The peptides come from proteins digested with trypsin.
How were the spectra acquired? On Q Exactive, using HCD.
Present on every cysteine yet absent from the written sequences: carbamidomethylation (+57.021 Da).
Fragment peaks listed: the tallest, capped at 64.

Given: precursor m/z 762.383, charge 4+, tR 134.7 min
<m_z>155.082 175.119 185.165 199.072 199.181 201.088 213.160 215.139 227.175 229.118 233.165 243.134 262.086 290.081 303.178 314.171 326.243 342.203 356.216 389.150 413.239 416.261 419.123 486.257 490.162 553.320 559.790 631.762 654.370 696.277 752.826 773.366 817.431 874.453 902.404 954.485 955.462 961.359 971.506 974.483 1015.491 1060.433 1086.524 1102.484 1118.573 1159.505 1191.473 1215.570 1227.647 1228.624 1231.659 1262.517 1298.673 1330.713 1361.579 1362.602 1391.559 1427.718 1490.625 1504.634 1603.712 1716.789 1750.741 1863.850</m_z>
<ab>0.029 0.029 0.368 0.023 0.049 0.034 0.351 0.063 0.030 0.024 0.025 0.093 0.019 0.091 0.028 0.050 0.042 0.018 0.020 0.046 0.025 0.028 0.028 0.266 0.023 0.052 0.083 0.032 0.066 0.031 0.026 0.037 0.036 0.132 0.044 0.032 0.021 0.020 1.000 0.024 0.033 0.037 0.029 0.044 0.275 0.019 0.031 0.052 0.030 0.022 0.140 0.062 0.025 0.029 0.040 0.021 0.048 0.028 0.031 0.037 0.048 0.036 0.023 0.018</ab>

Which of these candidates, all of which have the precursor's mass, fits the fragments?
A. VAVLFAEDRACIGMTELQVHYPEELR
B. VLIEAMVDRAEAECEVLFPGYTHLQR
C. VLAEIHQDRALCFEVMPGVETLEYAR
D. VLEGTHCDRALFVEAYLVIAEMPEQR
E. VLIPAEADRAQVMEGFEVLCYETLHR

VLIEAMVDRAEAECEVLFPGYTHLQR (B).

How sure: 99%
Annotated peaks: 175.119 [y1]; 303.178 [y2]; 416.261 [y3]; 553.320 [y4]; 654.370 [y5]; 817.431 [y6]; 874.453 [y7]; 971.506 [y8]; 486.257 [y8++]; 1118.573 [y9]; 559.790 [y9++]; 1231.659 [y10]; 213.160 [b2]; 326.243 [b3]; 1227.647 [b11]; 1298.673 [b12]; 1427.718 [b13]; 1716.789 [b15]; 954.485 [y8-NH3]; 185.165 [a2]; 155.082 [internal-PG]; 199.181 [internal-LI-CO]; 201.088 [internal-EA]; 215.139 [internal-IE-CO]; 227.175 [internal-LI]; 229.118 [internal-EV]; 243.134 [internal-IE]; 262.086 [internal-EC-CO]; 290.081 [internal-EC]; 314.171 [internal-IEA]; 342.203 [internal-EVL]; 356.216 [internal-LIE]; 389.150 [internal-CEV]; 419.123 [internal-ECE]; 490.162 [internal-EAEC]